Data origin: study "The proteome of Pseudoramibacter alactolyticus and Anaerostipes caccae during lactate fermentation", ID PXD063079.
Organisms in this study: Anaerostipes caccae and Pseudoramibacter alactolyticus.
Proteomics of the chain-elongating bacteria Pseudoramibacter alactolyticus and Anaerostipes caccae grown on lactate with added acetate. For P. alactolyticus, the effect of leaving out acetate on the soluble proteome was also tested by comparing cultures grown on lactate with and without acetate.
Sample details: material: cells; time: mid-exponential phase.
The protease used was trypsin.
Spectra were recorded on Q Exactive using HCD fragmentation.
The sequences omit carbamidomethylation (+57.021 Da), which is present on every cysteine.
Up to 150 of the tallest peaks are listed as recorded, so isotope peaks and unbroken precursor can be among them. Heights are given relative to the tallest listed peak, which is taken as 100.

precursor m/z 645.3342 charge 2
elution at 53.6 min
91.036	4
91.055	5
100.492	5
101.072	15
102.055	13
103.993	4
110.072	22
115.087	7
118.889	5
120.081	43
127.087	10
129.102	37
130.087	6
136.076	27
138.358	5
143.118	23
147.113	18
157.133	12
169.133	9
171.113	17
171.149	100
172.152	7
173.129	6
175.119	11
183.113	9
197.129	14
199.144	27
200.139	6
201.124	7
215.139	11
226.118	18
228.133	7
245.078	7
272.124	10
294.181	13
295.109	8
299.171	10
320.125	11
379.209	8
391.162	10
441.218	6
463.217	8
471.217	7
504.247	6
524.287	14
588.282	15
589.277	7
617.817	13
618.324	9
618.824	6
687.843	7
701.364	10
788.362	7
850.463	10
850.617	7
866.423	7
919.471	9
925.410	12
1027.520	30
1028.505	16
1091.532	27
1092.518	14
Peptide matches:
  VVGDFAIFM[Oxidation]FK (confidence 0.99)
Molecular formula: C63H92N12O15S | Matched intensity: 47% | Backbone bonds with an ion: 7 of 10 | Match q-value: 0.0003 | From protein: Pyruvate carboxylase (pyc, B0MJ44) | Location: 878-888 | Organism: Anaerostipes caccae | Neutral mass: 1288.654 Da | Order not fixed by the main ion series: G3-D4, F5-A6
Assignments:
120.081  immonium F
129.102  y1-18
130.087  y1-17
147.113  y1
171.149  a2
172.152  a2 M+1
199.144  b2
272.124  int(VGD)
294.181  y2
320.125  int(GDF)
391.162  int(GDFA)
441.218  y3
524.287  y4-64
588.282  y4
701.364  y5
919.471  y7
1027.520  y9-64
1091.532  y9